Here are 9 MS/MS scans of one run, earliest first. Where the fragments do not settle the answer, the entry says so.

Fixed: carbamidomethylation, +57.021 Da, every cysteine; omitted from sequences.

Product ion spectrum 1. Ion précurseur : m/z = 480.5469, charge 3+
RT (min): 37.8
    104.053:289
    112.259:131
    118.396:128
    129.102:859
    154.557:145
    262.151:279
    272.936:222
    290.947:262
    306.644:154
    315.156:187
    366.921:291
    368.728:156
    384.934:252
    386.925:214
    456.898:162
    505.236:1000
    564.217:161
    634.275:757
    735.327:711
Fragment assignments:
262.15: y(2) +SR
505.24: y(4) +NE
634.28: y(5) +E
735.33: y(6) +T
104.05: imm. M
Ranking:
1) MKQEGMTENESR (0.90)

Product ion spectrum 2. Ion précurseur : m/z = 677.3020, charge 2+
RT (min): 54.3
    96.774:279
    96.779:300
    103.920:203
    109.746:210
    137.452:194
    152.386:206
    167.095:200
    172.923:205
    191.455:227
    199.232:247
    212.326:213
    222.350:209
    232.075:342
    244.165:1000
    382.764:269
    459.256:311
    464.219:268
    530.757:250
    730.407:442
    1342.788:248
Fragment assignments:
244.17: y(2) +PK
459.26: y(5) +SGA
730.41: y(8) +GTL
232.08: b(2) +AC
Ranking:
1) ACM(+15.99)NMGTLSGAPK (0.50)
2) ACMNM(+15.99)GTLSGAPK (0.40)
The site of the modification is ambiguous.

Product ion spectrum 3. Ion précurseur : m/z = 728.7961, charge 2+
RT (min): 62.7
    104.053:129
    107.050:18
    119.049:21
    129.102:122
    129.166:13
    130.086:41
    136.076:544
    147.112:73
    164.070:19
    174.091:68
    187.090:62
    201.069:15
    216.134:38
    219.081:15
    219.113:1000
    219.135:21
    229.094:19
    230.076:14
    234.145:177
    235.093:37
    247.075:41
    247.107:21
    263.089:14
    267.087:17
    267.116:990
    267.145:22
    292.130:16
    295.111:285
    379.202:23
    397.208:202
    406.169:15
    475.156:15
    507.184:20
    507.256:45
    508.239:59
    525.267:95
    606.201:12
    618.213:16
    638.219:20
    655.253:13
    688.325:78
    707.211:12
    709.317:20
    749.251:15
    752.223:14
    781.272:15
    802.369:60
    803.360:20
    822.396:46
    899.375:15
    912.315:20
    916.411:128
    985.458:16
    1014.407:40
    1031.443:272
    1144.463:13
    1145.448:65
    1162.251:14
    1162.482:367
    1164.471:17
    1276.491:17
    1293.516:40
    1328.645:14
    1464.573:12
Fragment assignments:
147.11: y(1) +K
234.15: y(2) +S
397.21: y(3) +Y
525.27: y(4) +Q
688.33: y(5) +Y
802.37: y(6) +N
916.41: y(7) +N
1031.44: y(8) +D
1162.48: y(9) +M
1293.52: y(10) +M
295.11: b(2) +YM
129.10: y(1)-H2O
130.09: y(1)-NH3
216.13: y(2)-H2O
379.20: y(3)-H2O
507.26: y(4)-H2O
508.24: y(4)-NH3
1014.41: y(8)-NH3
1144.46: y(9)-H2O
1145.45: y(9)-NH3
1276.49: y(10)-NH3
267.12: a(2)
219.08: internal MD-CO
229.09: internal NN
230.08: internal DN
235.09: internal MM-CO
247.08: internal MD
263.09: internal MM
292.13: internal YQ
406.17: internal NYQ
507.18: internal DNNY
104.05: imm. M
136.08: imm. Y
Ranking:
1) YMMDNNYQYSK (0.99)

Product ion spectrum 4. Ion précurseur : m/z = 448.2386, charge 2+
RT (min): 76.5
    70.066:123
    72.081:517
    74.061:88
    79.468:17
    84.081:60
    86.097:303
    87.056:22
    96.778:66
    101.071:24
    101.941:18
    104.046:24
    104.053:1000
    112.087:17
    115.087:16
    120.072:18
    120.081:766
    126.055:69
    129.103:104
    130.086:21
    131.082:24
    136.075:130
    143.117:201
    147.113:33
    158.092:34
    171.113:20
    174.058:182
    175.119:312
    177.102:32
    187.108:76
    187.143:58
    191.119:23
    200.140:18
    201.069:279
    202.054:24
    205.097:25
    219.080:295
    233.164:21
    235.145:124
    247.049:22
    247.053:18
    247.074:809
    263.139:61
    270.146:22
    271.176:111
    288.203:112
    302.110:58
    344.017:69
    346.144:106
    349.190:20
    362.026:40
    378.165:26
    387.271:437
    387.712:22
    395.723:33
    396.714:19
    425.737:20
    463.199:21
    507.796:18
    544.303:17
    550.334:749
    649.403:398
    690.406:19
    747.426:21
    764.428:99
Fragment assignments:
175.12: y(1) +R
288.20: y(2) +I
387.27: y(3) +V
550.33: y(4) +Y
649.40: y(5) +V
764.43: y(6) +D
247.07: b(2) +MD
346.14: b(3) +V
158.09: y(1)-NH3
271.18: y(2)-NH3
219.08: a(2)
235.15: internal VY-CO
263.14: internal VY
378.17: internal DVY
72.08: imm. V
86.10: imm. L/I
104.05: imm. M
112.09: imm. R-NH3
136.08: imm. Y
Ranking:
1) MDVYVIR (0.99)

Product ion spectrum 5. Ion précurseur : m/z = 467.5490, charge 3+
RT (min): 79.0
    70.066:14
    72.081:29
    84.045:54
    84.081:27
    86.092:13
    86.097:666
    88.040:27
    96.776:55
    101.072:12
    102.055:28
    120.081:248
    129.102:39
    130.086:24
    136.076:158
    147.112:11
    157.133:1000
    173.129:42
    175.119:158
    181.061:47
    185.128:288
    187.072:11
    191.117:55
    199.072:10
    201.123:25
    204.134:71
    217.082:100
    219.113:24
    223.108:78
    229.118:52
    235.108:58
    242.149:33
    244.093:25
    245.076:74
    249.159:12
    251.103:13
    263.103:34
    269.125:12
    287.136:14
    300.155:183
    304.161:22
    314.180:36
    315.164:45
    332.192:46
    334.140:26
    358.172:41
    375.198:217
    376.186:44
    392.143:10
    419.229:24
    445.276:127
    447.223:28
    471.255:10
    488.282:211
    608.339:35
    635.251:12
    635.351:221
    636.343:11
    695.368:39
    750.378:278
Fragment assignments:
147.11: y(1) +K
204.13: y(2) +G
332.19: y(3) +Q
445.28: y(4) +L
608.34: y(5) +Y
695.37: y(6) +S
245.08: b(2) +DE
392.14: b(3) +F
129.10: y(1)-H2O
130.09: y(1)-NH3
314.18: y(3)-H2O
315.16: y(3)-NH3
375.20: y(7)-NH3^2
88.04: a(1)
217.08: a(2)
244.09: internal ADG
334.14: internal FAD
84.05: imm. E-H2O
84.08: imm. K-NH3
86.10: imm. L/I
101.07: imm. Q
102.06: imm. E
120.08: imm. F
136.08: imm. Y
Ranking:
1) DEFADGASYLQGK (0.99)
Apparently also in the isolation window: ALDFIAER/2 at m/z 467.75, with y(1) 175.12, b(2) 185.13, b(3) 300.16, y(2) 304.16, b(4) 447.22, y(4) 488.28, y(5) 635.35, y(6) 750.38

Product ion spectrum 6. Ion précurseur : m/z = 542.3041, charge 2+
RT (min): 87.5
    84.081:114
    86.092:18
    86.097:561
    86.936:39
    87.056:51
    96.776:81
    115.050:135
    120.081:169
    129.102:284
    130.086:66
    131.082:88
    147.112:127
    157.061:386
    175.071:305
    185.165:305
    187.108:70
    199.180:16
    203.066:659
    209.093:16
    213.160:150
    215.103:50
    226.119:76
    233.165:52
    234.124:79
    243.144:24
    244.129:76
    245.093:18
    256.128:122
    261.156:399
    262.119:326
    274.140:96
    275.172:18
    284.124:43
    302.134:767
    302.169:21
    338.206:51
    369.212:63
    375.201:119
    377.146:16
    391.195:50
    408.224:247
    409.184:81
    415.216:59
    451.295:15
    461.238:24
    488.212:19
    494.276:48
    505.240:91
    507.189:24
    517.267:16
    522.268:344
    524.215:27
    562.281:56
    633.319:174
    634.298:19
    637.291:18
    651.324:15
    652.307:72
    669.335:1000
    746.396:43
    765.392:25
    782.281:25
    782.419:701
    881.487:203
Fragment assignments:
147.11: y(1) +K
275.17: y(3) +GA
461.24: y(5) +GE
562.28: y(6) +T
633.32: y(7) +A
746.40: y(8) +I
338.21: b(3) +(-17.03)-QII
451.30: b(4) +I
129.10: y(1)-H2O
130.09: y(1)-NH3
84.08: imm. K-NH3
86.10: imm. L/I
Ranking:
1) (-17.03)-QIIIATGEGAK (0.90)
Apparently also in the isolation window: SDVLFNFNK/2 at m/z 542.28, with b(2) 203.07, y(2) 261.16, b(3) 302.13, y(3) 408.22, b(4) 415.22, y(4) 522.27, y(5) 669.34, y(6) 782.42, y(7) 881.49

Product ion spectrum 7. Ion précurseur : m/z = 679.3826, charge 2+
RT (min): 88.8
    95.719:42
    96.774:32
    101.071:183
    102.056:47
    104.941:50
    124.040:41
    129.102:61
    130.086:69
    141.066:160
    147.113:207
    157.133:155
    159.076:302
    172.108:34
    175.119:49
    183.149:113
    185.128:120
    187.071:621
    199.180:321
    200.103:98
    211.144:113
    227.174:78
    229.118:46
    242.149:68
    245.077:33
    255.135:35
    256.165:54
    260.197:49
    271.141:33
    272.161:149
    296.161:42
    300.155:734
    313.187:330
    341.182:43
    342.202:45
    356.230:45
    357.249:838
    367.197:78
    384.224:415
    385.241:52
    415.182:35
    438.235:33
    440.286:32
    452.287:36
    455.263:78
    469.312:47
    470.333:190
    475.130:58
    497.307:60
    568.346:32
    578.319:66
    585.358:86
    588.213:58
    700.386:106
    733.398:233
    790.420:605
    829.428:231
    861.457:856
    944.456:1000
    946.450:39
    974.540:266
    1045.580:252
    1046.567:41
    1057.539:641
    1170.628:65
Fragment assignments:
175.12: y(1) +R
733.40: y(6)
790.42: y(7) +G
861.46: y(8) +A
974.54: y(9) +I
1045.58: y(10) +A
185.13: b(2) +AL
313.19: b(3) +Q
384.22: b(4) +A
497.31: b(5) +I
568.35: b(6) +A
578.32: y(11)-H2O^2
296.16: b(3)-NH3
157.13: a(2)
356.23: a(4)
469.31: a(5)
242.15: internal IAG
256.17: internal AIA
101.07: imm. Q
Ranking:
1) ALQAIAGPFSQVR (0.99)
Apparently also in the isolation window: GEIIDEDDLPIK/2 at m/z 678.85, with y(1) 147.11, b(2) 187.07, y(2) 260.20, b(3) 300.16, y(3) 357.25, y(4) 470.33, y(5) 585.36, y(6) 700.39, y(7) 829.43, y(8) 944.46, y(9) 1057.54, y(10) 1170.63

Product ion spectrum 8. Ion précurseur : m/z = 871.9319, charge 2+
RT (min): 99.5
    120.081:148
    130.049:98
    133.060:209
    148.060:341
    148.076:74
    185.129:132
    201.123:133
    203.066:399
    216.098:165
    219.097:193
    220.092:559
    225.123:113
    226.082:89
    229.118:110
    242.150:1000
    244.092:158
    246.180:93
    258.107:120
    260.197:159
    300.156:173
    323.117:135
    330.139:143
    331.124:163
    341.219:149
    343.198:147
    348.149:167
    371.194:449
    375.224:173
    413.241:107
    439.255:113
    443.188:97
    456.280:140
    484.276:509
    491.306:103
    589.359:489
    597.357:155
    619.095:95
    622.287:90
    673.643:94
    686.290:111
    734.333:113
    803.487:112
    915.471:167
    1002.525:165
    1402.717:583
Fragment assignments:
133.06: y(1) +N
220.09: y(2) +S
348.15: y(3) +Q
185.13: b(2) +IA
300.16: b(3) +D
371.19: b(4) +A
484.28: b(5) +L
597.36: b(6) +I
203.07: y(2)-NH3
330.14: y(3)-H2O
331.12: y(3)-NH3
343.20: a(4)
456.28: a(5)
258.11: internal ADA
413.24: internal DALI
443.19: internal NEAQ
Ranking:
1) IADALINEAQQDLQSN (0.99)
Apparently also in the isolation window: IQVGANDNQTITIDLK/2 at m/z 871.97, with b(2) 242.15, y(2) 260.20, b(3) 341.22, y(3) 375.22, y(5) 589.36, y(7) 803.49, y(13) 1402.72

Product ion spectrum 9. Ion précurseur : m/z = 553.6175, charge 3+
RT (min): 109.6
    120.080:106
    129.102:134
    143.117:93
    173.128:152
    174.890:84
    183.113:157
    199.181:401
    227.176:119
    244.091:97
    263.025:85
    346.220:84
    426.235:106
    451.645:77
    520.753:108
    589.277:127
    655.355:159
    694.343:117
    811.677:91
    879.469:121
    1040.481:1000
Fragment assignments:
1040.48: y(8)
520.75: y(8)^2
589.28: y(9)^2 +H
694.34: y(11)^2 +PL
129.10: y(1)-H2O
183.11: b(2)-H2O
173.13: a(2)
120.08: imm. F
Ranking:
1) ISAPLHPPYFCQTK (0.60)

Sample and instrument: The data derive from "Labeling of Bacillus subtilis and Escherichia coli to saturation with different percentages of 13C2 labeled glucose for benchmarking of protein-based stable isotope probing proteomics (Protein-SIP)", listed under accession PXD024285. The study's record names Escherichia coli and Bacillus subtilis subsp. subtilis 6051-HGW. The digestion used trypsin. Instrument: Q Exactive Plus; fragmentation: HCD.